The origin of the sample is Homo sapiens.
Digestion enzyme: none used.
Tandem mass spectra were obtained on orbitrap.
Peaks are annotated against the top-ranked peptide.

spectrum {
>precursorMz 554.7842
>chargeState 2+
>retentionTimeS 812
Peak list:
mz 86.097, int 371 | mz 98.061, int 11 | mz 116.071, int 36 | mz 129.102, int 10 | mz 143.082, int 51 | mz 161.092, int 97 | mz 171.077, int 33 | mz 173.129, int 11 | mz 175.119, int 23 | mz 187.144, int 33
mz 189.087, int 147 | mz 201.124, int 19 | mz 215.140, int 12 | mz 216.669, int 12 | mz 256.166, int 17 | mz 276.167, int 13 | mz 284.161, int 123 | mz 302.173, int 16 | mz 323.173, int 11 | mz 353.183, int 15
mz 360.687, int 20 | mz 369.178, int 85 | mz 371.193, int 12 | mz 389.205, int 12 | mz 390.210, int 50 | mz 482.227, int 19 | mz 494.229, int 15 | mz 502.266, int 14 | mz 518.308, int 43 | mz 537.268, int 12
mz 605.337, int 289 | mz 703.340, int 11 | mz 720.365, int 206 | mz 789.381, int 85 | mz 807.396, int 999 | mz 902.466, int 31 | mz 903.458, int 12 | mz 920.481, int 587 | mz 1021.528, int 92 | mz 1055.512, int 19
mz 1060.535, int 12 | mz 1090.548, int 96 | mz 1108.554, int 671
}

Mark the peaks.
175.119 y1 +R; 276.167 y2 +T; 390.210 y3 +N; 518.308 y4 +K; 605.337 y5 +S; 720.365 y6 +D; 360.687 y6²⁺; 807.396 y7 +S; 920.481 y8 +I; 1021.528 y9 +T; 189.087 b2 +ST; 302.173 b3 +I; 389.205 b4 +S; 703.340 y6-NH3; 789.381 y7-H2O; 902.466 y8-H2O; 903.458 y8-NH3; 502.266 y9-H2O²⁺; 171.077 b2-H2O; 284.161 b3-H2O; 371.193 b4-H2O; 161.092 a2; 1108.554 prec; 173.129 internal IS-CO; 187.144 internal TI-CO; 201.124 internal IS; 215.140 internal TI; 86.097 imm L/I

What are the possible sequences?
STISDSKNTR
Confidence: 99%

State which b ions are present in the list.
b2, b3 and b4.

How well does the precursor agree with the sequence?
Theory gives m/z 554.7833; the error is then +1.7 ppm.

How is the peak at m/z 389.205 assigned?
m/z 389.205, ion b4, the first 4 residues (STIS), charge 1+.